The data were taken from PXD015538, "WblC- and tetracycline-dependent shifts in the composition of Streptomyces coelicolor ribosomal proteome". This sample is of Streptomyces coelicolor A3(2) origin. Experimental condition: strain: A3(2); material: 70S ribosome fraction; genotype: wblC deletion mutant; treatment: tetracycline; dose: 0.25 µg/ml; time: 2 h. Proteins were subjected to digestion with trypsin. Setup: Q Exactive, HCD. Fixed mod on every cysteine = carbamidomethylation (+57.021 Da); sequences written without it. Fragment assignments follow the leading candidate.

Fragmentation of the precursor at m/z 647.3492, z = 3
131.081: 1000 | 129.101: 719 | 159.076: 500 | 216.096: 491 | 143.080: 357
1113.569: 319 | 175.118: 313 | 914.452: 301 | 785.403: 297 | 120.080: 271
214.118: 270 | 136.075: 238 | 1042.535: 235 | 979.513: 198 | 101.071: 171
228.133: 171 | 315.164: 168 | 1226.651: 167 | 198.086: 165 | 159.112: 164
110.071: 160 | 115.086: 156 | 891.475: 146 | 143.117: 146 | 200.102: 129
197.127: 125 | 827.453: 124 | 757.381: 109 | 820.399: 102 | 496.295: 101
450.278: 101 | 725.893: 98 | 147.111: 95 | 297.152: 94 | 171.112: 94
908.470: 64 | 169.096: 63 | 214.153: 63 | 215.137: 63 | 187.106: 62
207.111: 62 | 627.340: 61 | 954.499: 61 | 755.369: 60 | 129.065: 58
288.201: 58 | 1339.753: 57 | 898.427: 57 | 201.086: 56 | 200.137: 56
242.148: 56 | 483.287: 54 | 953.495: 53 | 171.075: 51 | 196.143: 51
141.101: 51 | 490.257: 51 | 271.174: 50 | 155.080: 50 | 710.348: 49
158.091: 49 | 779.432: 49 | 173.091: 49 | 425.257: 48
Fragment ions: 101.07 immonium Q; 110.07 immonium H; 129.07 int(AG); 131.08 a2; 158.09 y1-17; 159.08 b2; 159.11 int(SV-28); 169.10 int(SV-18); 175.12 y1; 187.11 int(SV); 198.09 b3-18; 200.10 int(AGA); 200.14 int(AK); 214.15 int(QL-28); 216.10 b3; 228.13 int(VQ); 242.15 int(QL); 271.17 y2-17; 288.20 y2; 297.15 int(SVQ-18); 315.16 int(SVQ); 425.26 y3; 496.30 y4; 627.34 y5; 725.89 y13-17^2; 785.40 y7; 827.45 b9; 891.48 y17^2; 914.45 y8; 1042.54 y9; 1113.57 y10; 1226.65 y11; 1339.75 y12
Plausible peptides:
  SAGASVQLLAKEGTMAHLR (very strong)
Calculated monoisotopic mass: 1939.0309 Da; Precursor mass error: -2.7 ppm; Intensity explained: 61%; Backbone bonds with an ion: 13 of 18; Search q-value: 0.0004; Species: Streptomyces coelicolor; Residues whose order the peaks leave open: S1-A2, A4-Q7, G13-T14